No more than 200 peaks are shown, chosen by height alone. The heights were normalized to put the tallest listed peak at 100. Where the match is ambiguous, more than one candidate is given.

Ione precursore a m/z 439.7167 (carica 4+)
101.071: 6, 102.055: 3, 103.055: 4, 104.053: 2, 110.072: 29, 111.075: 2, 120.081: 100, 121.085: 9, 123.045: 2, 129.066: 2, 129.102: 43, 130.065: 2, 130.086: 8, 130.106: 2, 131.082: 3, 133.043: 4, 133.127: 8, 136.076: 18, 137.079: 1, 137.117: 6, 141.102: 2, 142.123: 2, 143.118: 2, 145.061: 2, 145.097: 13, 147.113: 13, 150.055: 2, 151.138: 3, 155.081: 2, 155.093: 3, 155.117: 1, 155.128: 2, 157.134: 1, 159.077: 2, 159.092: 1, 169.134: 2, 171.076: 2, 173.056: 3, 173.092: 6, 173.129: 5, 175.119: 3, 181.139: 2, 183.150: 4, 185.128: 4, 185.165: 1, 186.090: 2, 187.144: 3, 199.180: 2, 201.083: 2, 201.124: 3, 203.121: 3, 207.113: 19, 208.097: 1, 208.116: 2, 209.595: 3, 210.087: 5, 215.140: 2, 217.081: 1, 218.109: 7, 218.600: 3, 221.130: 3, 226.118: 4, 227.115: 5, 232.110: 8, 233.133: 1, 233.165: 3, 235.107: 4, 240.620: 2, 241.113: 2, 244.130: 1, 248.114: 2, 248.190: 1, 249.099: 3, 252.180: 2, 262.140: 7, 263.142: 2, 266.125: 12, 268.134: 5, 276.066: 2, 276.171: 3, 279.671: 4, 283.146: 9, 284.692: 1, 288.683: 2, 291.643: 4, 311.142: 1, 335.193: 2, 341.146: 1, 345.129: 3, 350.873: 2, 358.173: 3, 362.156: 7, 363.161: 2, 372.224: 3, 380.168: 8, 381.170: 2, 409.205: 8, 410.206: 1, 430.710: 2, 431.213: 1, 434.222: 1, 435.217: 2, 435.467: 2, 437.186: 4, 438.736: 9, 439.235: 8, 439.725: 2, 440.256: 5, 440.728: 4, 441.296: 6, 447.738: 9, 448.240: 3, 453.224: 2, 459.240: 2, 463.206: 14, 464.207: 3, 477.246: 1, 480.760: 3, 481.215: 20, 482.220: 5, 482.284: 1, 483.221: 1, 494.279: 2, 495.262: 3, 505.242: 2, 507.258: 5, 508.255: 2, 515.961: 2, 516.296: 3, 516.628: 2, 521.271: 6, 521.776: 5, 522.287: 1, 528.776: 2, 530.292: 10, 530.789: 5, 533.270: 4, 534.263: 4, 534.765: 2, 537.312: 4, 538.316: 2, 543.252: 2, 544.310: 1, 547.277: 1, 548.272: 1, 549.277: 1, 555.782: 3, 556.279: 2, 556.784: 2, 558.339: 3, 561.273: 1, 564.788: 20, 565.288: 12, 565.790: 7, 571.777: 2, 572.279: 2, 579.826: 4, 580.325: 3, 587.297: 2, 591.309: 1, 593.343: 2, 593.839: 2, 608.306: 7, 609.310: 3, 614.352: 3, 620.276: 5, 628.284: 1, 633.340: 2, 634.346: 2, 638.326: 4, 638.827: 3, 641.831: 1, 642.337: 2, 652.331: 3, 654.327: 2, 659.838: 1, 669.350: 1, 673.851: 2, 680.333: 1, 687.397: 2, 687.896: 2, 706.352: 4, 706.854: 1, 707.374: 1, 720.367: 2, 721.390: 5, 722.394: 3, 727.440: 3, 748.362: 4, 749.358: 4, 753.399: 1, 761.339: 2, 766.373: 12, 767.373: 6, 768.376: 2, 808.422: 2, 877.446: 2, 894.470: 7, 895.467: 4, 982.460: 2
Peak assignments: y1+ 147.113; y2+ 262.140; y3+ 409.205; y5+ 652.331; y6+ 766.373; y7+ 894.470; y7++ 447.738; y8++ 521.271; y9++ 564.788; y10++ 638.326; b2+ 266.125; b3+ 380.168; b4+ 481.215; b4++ 241.113; b5+ 628.284; y1-H2O+ 129.102; y1-NH3+ 130.086; y2-H2O+ 244.130; y6-H2O+ 748.362; y7-NH3+ 877.446; y9-H2O++ 555.782; y11-NH3++ 680.333; b2-H2O+ 248.114; b2-NH3+ 249.099; b3-H2O+ 362.156; b4-H2O+ 463.206; a4+ 453.224; precursor-H2O++++ 435.217; int. FS-CO 207.113; int. FS 235.107; int. FK 276.171; int. KND 358.173; int. SFKN 477.246; int. TFSF 483.221; int. FKND 505.242; Q immonium 101.071; H immonium 110.072; F immonium 120.081; H immonium isotope 111.075; F immonium isotope 121.085; y1-H2O+ isotope 130.106; int. FS-CO isotope 208.116; y2+ isotope 263.142; b3-H2O+ isotope 363.161; b3+ isotope 381.170; y3+ isotope 410.206; precursor-H2O++++ isotope 435.467; y7++ isotope 448.240; b4-H2O+ isotope 464.207; b4+ isotope 482.220; y8++ isotope 521.776; y9-H2O++ isotope 556.279; y9-H2O++ 2nd isotope 556.784; y9++ isotope 565.288; y9++ 2nd isotope 565.790; y10++ isotope 638.827; y6+ isotope 767.373; y6+ 2nd isotope 768.376; y7+ isotope 895.467
Proposed sequence: HQNTFSFKNDKFDK
P(correct): 99%
Other candidates: none in contention
Modifications: none
Backbone bonds with an ion: 11 of 13
From protein: Uncharacterized protein C9orf85 (C9orf85, Q96MD7)
Species: Homo sapiens
Order not shown by the fragments: H1-Q2, D10-K11

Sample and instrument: The sample is from Homo sapiens. Recorded for this sample: extract: whole proteome; method: triplex SILAC (light/medium/heavy), basic reversed-phase fractionation, Q Exactive; silac mix: light DMSO, medium lenalidomide 1 uM, heavy lenalidomide 10 uM; fraction: 03. Protease for the digest: trypsin. The experiment used HCD for fragmentation.